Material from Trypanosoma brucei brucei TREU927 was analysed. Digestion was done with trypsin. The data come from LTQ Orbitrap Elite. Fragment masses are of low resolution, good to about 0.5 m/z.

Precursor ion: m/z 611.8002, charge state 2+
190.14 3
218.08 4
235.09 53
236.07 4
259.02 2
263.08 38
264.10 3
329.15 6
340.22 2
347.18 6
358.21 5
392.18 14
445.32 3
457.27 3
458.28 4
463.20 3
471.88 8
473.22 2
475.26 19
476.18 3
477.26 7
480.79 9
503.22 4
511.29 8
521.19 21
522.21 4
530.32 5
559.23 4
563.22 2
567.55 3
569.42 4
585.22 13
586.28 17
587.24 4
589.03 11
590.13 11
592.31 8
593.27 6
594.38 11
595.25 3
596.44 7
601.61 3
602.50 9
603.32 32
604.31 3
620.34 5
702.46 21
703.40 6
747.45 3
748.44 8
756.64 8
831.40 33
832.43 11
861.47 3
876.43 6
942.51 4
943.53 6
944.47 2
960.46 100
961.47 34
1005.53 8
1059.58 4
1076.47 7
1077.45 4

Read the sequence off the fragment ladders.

With m/z 611.8002 and charge 2+, the precursor has a neutral mass of 1221.586 Da.

Starting from water plus a proton (19.018), the y series reads from the C-terminus:
y2 218.08: +199.06 = perhaps A + K/Q (order unknown)
y3 347.18: +129.10 = E
y4 475.26: +128.08 = K/Q
y5 603.32: +128.06 = K/Q
y6 702.46: +99.14 = V
y7 831.40: +128.94 = E
y8 960.46: +129.06 = E
y9 1059.58: +99.12 = V
Last y ion to MH+: 163.01 = Y

b series, reading in from the N-terminus, initial value a proton (1.007):
b2 263.08: +262.07 = perhaps D + F, or D + M(+15.99), or M + M, or V + Y (order unknown)
b3 392.18: +129.10 = E
b4 521.19: +129.01 = E
b5 620.34: +99.15 = V
b6 748.44: +128.10 = K/Q
b7 876.43: +127.99 = K/Q
b8 1005.53: +129.10 = E
b9 1076.47: +70.94 = A
What is left from the last b ion to MH+ less water: 128.11 = K/Q

Answer: the peptide is YVEEVQQEAK, with calculated mass 1221.588 Da. Note that the steps do not separate K from Q.

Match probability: 99%
Assigned peaks:
- 218.08: y(2)
- 347.18: y(3)
- 475.26: y(4)
- 603.32: y(5)
- 702.46: y(6)
- 831.40: y(7)
- 960.46: y(8)
- 480.79: y(8)++
- 1059.58: y(9)
- 530.32: y(9)++
- 263.08: b(2)
- 392.18: b(3)
- 521.19: b(4)
- 620.34: b(5)
- 748.44: b(6)
- 876.43: b(7)
- 1005.53: b(8)
- 1076.47: b(9)
- 329.15: y(3)-H2O
- 457.27: y(4)-H2O
- 458.28: y(4)-NH3
- 585.22: y(5)-H2O
- 586.28: y(5)-NH3
- 942.51: y(8)-H2O
- 943.53: y(8)-NH3
- 503.22: b(4)-H2O
- 235.09: a(2)
- 592.31: a(5)
- 476.18: y(4) isotope
- 522.21: b(4) isotope
- 587.24: y(5)-NH3 isotope
- 604.31: y(5) isotope
- 703.40: y(6) isotope
- 832.43: y(7) isotope
- 944.47: y(8)-NH3 isotope
- 961.47: y(8) isotope
- 1077.45: b(9) isotope